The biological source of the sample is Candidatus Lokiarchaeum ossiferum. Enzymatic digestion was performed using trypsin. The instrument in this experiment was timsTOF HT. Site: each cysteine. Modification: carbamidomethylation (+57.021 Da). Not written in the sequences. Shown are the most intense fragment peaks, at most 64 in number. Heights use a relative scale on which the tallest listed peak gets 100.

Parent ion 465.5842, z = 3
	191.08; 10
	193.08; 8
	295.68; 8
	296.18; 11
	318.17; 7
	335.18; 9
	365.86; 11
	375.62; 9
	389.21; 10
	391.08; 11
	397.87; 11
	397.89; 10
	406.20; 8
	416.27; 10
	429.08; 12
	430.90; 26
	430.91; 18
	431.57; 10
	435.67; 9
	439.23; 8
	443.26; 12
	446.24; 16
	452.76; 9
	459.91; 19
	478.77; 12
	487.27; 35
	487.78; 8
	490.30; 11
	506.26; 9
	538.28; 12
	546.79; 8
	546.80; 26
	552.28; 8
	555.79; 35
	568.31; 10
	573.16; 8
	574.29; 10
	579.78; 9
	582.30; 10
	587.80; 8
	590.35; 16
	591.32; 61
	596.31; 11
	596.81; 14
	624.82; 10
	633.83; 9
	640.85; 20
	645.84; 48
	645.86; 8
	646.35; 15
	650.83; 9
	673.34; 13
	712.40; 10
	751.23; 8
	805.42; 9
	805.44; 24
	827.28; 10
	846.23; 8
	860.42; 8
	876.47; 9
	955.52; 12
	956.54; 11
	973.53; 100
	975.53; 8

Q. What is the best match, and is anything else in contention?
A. NVAHPATNTKVDK
P(correct): 99%

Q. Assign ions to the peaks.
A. 295.68: y5²⁺; 443.26: int(NTKV); 459.91: prec-NH3³⁺; 487.27: y9²⁺; 546.80: y10-H2O²⁺; 555.79: y10²⁺; 590.35: y5; 591.32: y11²⁺; 624.82: b12²⁺; 640.85: y12²⁺; 673.34: b7-H2O; 805.44: y7; 876.47: y8; 955.52: y9-H2O; 973.53: y9

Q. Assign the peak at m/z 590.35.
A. Identity of m/z 590.35: y5 - the last 5 residues (TKVDK), charge 1+.